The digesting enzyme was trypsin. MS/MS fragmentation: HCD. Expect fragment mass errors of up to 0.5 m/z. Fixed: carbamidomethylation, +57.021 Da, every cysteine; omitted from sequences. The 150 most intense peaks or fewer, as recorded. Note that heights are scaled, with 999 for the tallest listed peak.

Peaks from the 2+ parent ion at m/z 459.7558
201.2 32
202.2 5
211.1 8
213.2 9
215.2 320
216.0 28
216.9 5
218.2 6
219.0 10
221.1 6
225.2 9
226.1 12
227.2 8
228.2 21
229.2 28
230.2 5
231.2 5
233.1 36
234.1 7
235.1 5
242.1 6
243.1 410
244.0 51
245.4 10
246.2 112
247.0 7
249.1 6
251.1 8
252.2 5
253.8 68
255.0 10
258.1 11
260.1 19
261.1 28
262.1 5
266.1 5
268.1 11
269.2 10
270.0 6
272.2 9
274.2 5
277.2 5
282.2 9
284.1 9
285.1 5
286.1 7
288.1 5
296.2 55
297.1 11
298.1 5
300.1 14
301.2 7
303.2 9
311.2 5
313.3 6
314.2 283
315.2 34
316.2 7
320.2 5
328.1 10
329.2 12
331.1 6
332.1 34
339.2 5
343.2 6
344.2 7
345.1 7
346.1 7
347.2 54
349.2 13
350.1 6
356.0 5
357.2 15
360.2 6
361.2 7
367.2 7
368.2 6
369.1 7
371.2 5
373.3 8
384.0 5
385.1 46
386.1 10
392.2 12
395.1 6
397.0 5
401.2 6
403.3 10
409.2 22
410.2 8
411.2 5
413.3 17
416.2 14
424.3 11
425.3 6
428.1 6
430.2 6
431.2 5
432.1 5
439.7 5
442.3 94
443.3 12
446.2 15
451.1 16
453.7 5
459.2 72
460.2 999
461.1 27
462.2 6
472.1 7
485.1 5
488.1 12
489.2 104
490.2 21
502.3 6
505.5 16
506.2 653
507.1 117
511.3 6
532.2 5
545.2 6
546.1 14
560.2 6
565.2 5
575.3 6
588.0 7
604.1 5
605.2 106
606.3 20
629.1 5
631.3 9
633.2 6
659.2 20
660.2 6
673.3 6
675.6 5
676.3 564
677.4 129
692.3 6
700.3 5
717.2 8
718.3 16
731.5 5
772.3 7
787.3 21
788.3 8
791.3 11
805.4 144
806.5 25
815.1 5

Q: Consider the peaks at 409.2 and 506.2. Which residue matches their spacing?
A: The difference is 97.0, which corresponds to proline (P), residue mass 97.1.

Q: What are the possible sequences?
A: LEAVPYAR [99%]

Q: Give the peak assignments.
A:
215.2	a2
228.2	y2-H2O
243.1	b2
246.2	y2
253.8	y4^2
296.2	b3-H2O
314.2	b3
409.2	y3
410.2	y3 13C
413.3	b4
489.2	y4-NH3
490.2	y4-NH3 13C
506.2	y4
507.1	y4 13C
605.2	y5
606.3	y5 13C
659.2	y6-NH3
660.2	y6-NH3 13C
676.3	y6
677.4	y6 13C
787.3	y7-H2O
788.3	y7-H2O 13C
805.4	y7
806.5	y7 13C

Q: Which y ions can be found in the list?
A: y2, y3, y4, y5, y6 and y7.